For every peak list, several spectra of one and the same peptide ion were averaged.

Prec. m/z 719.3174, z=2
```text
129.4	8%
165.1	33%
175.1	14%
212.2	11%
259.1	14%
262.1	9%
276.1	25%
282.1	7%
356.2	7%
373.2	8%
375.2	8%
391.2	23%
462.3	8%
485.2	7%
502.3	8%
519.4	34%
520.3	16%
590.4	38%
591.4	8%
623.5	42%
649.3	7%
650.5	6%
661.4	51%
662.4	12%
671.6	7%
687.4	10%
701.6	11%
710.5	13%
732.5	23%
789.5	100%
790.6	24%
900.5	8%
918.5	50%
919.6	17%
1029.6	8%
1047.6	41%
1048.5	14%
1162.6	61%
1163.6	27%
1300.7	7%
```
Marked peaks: y1+ (175.1) | y2+ (262.1) | y3+ (375.2) | y4+ (462.3) | y5+ (519.4) | y6+ (590.4) | y7+ (661.4) | y8+ (732.5) | y9+ (789.5) | y10+ (918.5) | y11+ (1047.6) | y12+ (1162.6) | b2+ (276.1) | b3+ (391.2) | b5+ (649.3) | y10-H2O+ (900.5) | y11-H2O+ (1029.6) | b2-NH3+ (259.1) | b3-H2O+ (373.2) | precursor-H2O++ (710.5) | y6+ 13C (591.4) | y7+ 13C (662.4) | y9+ 13C (790.6) | y10+ 13C (919.6) | y11+ 13C (1048.5) | y12+ 13C (1163.6)
Sequence: M[Oxidation]QDEEGAAAGSLSR
Confidence: 99%
Lower-ranked matches: -
Mods: oxidation on M1
Theoretical neutral mass: 1436.6202 Da
Share of listed intensity explained: 78%
Cleavages seen: 12 of 13
Stretches of unproven order: M1-Q2

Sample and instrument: Organism: Zea mays. Peptides were fragmented with HCD. Fragment masses are of low resolution, good to about 0.5 m/z.